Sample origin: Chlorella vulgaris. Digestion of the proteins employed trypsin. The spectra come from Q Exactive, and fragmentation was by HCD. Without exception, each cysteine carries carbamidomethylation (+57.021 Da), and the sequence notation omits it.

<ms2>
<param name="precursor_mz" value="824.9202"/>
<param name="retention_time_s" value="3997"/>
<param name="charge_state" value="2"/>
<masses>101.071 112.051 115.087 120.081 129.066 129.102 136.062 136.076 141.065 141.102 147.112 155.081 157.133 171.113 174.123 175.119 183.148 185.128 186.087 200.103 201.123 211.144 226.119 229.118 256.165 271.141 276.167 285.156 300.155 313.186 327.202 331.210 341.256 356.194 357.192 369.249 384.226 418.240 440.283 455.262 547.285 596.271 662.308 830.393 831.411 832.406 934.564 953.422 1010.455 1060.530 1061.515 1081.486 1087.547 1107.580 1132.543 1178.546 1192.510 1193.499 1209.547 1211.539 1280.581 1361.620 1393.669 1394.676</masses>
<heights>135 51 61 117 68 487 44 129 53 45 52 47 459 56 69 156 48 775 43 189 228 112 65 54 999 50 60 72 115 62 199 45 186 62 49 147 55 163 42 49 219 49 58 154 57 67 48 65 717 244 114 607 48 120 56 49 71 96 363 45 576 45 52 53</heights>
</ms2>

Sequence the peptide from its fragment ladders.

Neutral precursor mass: 1647.826 Da, from m/z 824.9202 at charge 2+.

The y ladder begins at 19.018 (water plus a proton) and is read from the C-terminus:
y1 175.119: +156.101 = R
y2 276.167: +101.048 = T
y4 418.240: +142.073 = tentatively A + A
y5 547.285: +129.045 = E
y6 662.308: +115.023 = D
y8 953.422: +291.114 = possibly Q + Y
y9 1010.455: +57.033 = G
y10 1081.486: +71.031 = A
y11 1209.547: +128.061 = Q
y12 1280.581: +71.034 = A
y13 1393.669: +113.088 = L/I
Delta mass, final y ion to intact peptide (MH+): 255.16 = possibly R + V

b fragments, read from the N-terminus, starting with one proton (1.007):
b2 185.128: +184.121 = possibly A + L/I
b3 256.165: +71.037 = A
b4 369.249: +113.084 = L/I
b5 440.283: +71.034 = A

Sequence with mass gaps: [184.121 Da]ALAQAG[291.114 Da]DE[142.073 Da]TR. Read L as L or I.

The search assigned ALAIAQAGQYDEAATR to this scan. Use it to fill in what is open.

Gap 184.121 -> AL (184.121)
Gap 291.114 -> QY (291.122)
Gap 142.073 -> AA (142.074)
Whole peptide: calculated 1647.822 Da, measured 1647.826.

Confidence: near certain
Peak identities: {"imm Q": 101.07, "int(AG)": 129.07, "imm Y": 136.08, "a2": 157.13, "y1": 175.12, "b2": 185.13, "int(GQ)": 186.09, "int(AQ)": 200.10, "b3": 256.17, "int(AQA)": 271.14, "y2": 276.17, "int(IAQ)": 313.19, "a4": 341.26, "b4": 369.25, "int(AIAQ)": 384.23, "y4": 418.24, "b5": 440.28, "y5": 547.29, "y11-H2O++": 596.27, "y6": 662.31, "y8": 953.42, "y9": 1010.46, "y10": 1081.49, "y11-NH3": 1192.51, "y11": 1209.55, "y12": 1280.58, "y13": 1393.67, "y13 isotope": 1394.68}